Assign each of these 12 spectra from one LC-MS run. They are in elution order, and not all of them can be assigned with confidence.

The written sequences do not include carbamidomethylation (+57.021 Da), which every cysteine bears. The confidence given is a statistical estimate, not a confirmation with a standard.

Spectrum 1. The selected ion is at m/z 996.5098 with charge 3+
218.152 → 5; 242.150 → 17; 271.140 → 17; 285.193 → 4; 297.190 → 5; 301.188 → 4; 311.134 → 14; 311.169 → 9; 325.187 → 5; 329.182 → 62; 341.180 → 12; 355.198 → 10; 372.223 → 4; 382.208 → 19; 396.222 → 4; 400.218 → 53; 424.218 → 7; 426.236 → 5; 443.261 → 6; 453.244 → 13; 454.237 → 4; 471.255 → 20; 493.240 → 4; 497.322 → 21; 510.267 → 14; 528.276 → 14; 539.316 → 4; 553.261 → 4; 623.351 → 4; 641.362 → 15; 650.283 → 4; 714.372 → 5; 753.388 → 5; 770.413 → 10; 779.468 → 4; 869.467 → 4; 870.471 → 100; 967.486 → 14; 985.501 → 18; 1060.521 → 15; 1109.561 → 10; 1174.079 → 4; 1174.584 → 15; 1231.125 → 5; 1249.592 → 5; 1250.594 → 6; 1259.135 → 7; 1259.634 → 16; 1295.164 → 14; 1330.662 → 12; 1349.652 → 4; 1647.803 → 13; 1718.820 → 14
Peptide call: SLQAAGLEVGSIQDVTPQAHN(deam)GCRPPKR
Confidence: leaning
Marked peaks:
242.150,internal-LQ
271.140,internal-QAA
301.188,a3
311.169,b3-H2O
329.182,b3
372.223,a4
382.208,b4-H2O
400.218,b4
426.236,internal-VTPQ
443.261,a5
453.244,b5-H2O
471.255,b5
497.322,y4
510.267,b6-H2O
528.276,b6
553.261,y9-NH3^2
623.351,b7-H2O
641.362,b7
753.388,b8-NH3
770.413,b8
869.467,b9
870.471,y7
985.501,y8
1109.561,y20^2
1174.079,y21^2
1259.135,y23^2
1259.634,y23^2+i

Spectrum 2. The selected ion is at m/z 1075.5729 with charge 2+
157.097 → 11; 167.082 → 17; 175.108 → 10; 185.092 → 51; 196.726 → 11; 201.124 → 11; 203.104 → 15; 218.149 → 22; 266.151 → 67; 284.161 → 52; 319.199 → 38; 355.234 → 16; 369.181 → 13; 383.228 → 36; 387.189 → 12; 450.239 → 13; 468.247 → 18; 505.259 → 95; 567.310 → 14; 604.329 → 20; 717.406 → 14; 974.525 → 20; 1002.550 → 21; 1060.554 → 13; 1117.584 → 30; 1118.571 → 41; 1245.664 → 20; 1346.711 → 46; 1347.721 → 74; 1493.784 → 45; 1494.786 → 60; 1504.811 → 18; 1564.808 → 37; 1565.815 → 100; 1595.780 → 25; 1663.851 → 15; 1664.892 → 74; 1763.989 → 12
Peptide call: TTPSVVAFTKDGEVLVGETAK isolated at M+1
Confidence: confident
Marked peaks:
157.097,internal-VG
175.108,a2
185.092,b2-H2O
201.124,y2-NH3
203.104,b2
218.149,y2
266.151,internal-PSV-H2O
284.161,internal-PSV
319.199,y3
369.181,b4-H2O
383.228,internal-PSVV
387.189,b4
468.247,b5-H2O
505.259,y5
567.310,b6-H2O
604.329,y6
717.406,y7
1002.550,y10
1117.584,y11
1245.664,y12
1346.711,y13
1347.721,y13+i
1493.784,y14
1494.786,y14+i
1564.808,y15
1565.815,y15+i

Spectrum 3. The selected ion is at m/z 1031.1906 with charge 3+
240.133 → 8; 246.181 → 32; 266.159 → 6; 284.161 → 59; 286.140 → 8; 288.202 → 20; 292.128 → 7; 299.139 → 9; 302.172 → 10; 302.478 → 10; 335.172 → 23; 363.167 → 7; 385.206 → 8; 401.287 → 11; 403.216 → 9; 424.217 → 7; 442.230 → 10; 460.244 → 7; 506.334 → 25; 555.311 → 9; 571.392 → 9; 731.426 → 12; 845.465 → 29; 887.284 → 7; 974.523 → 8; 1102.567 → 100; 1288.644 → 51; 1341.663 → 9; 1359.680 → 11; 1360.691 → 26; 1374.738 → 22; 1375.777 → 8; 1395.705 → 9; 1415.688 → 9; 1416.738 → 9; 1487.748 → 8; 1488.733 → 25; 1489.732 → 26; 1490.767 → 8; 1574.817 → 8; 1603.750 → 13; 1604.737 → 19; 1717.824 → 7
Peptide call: TTVTGIEMFHKQLDEAWAGENCGLLLR isolated at M+2
Confidence: fairly confident
Also possible: TTVTGIEMFHKQ(deam)LDEAWAGENCGLLLR isolated at M+1 [doubtful]
Either deamidation, or the instrument picked a heavier isotope.
Marked peaks (top candidate):
266.159,internal-HK
284.161,b3-H2O
288.202,y2
302.172,b3
385.206,b4-H2O
401.287,y3
403.216,b4
442.230,b5-H2O
460.244,b5
555.311,b6-H2O
571.392,y5
731.426,y6
845.465,y7
1102.567,y10
1288.644,y11
1341.663,y12-H2O
1359.680,y12
1360.691,y12+i
1488.733,y13
1489.732,y13+i
1603.750,y14

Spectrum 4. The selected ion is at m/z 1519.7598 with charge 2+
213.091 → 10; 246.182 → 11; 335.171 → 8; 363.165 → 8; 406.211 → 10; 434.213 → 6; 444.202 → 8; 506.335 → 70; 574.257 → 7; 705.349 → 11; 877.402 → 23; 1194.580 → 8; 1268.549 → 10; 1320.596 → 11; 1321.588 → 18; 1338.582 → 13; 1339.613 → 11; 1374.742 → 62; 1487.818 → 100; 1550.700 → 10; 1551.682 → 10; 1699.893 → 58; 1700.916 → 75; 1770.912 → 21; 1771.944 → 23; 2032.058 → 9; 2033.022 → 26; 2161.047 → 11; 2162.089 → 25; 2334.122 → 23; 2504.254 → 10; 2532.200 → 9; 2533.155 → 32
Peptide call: AAGYATGLGDEGGFAPDLPSNREGLDFLVK isolated at M+1
Confidence: fairly confident
Marked peaks:
246.182,y2
335.171,a4
363.165,b4
506.335,y4
574.257,b7-H2O
705.349,b8
877.402,b10
1320.596,b15-H2O
1321.588,b15-H2O+i
1338.582,b15
1374.742,y12
1487.818,y13
1550.700,b17
1699.893,y15
1770.912,y16
2032.058,y19
2532.200,b26

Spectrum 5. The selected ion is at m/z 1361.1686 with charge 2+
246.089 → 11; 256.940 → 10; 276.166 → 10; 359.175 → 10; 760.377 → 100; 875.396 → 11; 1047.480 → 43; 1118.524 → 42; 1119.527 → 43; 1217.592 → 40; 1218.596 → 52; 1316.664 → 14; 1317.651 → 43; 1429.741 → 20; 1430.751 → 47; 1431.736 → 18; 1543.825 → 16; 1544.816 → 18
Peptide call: NMITGAAQM(ox)DGAILVVAATDGPMAQTR isolated at M+2
Confidence: fairly confident
Marked peaks:
246.089,b2
276.166,y2
359.175,b3
760.377,y7
875.396,y8
1047.480,y10
1118.524,y11
1119.527,y11+i
1217.592,y12
1218.596,y12+i
1316.664,y13
1429.741,y14
1430.751,y14+i

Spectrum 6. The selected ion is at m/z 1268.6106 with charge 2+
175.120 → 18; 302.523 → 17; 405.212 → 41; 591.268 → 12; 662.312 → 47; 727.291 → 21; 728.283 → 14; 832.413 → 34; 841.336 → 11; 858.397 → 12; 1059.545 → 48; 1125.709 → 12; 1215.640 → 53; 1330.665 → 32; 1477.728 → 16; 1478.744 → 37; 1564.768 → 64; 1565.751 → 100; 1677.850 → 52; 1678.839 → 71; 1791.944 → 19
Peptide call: LSENGDEILSFDGVNLGIAADTER isolated at M+1
Confidence: leaning
Also possible: LSEN(deam)GDEILSFDGVNLGIAADTER [doubtful]
Either deamidation, or the instrument picked a heavier isotope.
Marked peaks (top candidate):
175.120,y1
405.212,y3
591.268,y5
662.312,y6
727.291,b7-H2O
728.283,b7-NH3
832.413,y8
858.397,b8
1059.545,y10
1215.640,y12
1330.665,y13
1477.728,y14
1478.744,y14+i
1564.768,y15
1677.850,y16
1678.839,y16+i

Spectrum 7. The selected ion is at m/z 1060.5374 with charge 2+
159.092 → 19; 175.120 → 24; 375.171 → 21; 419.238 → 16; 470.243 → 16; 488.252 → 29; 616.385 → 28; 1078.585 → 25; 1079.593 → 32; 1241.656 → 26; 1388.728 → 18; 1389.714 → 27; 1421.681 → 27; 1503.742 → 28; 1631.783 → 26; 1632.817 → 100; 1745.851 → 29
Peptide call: MDKLGADFYFTVDTIINR isolated at M+1
Confidence: fairly confident
Marked peaks:
175.120,y1
375.171,b3
470.243,b4-H2O
488.252,b4
616.385,y5
1078.585,y9
1079.593,y9+i
1241.656,y10
1388.728,y11
1503.742,y12
1631.783,y14

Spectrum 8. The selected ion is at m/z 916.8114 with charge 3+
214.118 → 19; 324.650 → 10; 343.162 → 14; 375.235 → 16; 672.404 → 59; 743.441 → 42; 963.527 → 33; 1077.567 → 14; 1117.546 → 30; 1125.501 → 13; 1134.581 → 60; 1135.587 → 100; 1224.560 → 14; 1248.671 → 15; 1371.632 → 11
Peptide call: VNEPLAVADDDVFLLGNGYAPTVTVR isolated at M+3
Confidence: leaning
Also possible: VNEPLAVADDDVFLLGN(deam)GYAPTVTVR isolated at M+2 [doubtful]
Either deamidation, or the instrument picked a heavier isotope.
Marked peaks (top candidate):
214.118,b2
343.162,b3
375.235,y3
672.404,y6
743.441,y7
963.527,y9
1077.567,y10
1134.581,y11
1135.587,y11+i

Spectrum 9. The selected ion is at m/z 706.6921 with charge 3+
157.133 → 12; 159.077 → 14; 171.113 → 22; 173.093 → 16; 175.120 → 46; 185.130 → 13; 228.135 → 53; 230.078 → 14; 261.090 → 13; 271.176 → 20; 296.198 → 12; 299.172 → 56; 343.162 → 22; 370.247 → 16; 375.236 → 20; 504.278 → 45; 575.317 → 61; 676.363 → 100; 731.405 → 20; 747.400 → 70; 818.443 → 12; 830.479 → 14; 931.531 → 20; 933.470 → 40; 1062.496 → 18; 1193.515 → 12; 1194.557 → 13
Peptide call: GLGAVAIDDLMEDAATAEISR
Confidence: tentative
Also possible: GLGAVAIDNLMEDAATAEISR isolated at M+1 [doubtful]
The fragments do not clearly separate these candidates.
Marked peaks (top candidate):
157.133,internal-AI-CO
171.113,b2
173.093,internal-AT
175.120,y1
185.130,internal-AI
228.135,b3
261.090,internal-ME
271.176,a4
299.172,b4
375.236,y3
504.278,y4
575.317,y5
676.363,y6
747.400,y7
818.443,y8
933.470,y9
1062.496,y10

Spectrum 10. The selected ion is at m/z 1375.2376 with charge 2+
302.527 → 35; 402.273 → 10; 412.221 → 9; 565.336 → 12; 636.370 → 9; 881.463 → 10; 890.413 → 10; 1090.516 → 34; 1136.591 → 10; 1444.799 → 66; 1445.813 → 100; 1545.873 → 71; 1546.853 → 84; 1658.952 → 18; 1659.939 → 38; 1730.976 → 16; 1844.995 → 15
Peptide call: IISAASCTTNAITPVLAAIDEAYGVVK isolated at M+1
Confidence: tentative
Also possible: ILSAASCTTNAITPVLAAIDEAYGVVK isolated at M+1 [doubtful]
Leucine and isoleucine cannot be told apart here.
Marked peaks (top candidate):
402.273,y4
565.336,y5
636.370,y6
1090.516,b11
1444.799,y14
1445.813,y14+i
1545.873,y15
1658.952,y16

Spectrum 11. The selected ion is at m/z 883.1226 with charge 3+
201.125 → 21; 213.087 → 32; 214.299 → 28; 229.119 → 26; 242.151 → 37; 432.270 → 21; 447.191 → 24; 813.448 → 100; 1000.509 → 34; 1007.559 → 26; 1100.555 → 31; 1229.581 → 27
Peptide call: GLAFAPYADLLWVETGEPDIELAR isolated at M+1
Confidence: tentative
Marked peaks:
201.125,internal-DL-CO
213.087,internal-PD
229.119,internal-DL
242.151,b3
447.191,internal-PYAD
813.448,y7
1100.555,y10
1229.581,y11

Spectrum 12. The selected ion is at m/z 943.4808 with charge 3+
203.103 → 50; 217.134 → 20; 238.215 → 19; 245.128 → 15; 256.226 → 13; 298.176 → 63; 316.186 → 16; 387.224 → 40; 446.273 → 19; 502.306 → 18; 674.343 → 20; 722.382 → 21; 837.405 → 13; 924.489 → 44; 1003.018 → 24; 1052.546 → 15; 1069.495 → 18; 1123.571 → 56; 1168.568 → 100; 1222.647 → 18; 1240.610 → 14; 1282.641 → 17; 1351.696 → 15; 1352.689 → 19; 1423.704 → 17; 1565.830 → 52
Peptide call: TTIAMGEESTEITLEVAQHLGDDLVR
Confidence: fairly confident
Marked peaks:
203.103,b2
298.176,b3-H2O
316.186,b3
387.224,b4
674.343,y6
924.489,y8
1052.546,y9
1123.571,y10
1222.647,y11
1351.696,y12
1352.689,y12+i
1565.830,y14

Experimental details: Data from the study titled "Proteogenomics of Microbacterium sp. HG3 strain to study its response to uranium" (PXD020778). Sample organism: Microbacterium sp. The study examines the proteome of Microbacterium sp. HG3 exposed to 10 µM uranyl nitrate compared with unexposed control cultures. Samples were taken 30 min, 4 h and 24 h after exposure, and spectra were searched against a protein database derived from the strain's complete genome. Sample details: strain: HG3. The peptides come from proteins digested with trypsin. Instrument used: Q Exactive HF.